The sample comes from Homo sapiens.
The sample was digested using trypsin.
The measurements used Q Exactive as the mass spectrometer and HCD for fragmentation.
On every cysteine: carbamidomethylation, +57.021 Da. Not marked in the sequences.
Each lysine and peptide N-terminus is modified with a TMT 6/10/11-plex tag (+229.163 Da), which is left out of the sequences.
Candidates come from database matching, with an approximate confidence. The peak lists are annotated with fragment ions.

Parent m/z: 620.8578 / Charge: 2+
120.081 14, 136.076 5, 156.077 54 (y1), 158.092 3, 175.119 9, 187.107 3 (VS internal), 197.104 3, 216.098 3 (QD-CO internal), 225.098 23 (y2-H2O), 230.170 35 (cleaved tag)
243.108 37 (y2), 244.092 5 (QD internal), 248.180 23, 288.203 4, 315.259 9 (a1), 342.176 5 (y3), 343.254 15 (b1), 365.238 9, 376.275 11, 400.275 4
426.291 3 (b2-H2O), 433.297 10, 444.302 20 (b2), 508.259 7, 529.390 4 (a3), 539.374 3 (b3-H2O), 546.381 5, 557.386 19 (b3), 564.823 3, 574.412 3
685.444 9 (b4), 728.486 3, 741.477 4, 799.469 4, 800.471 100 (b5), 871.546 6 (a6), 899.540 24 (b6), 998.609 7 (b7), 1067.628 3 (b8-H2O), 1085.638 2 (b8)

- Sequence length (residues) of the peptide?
  Residues: 9.

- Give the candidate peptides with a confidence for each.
  * ITLQDVVSH (0.99)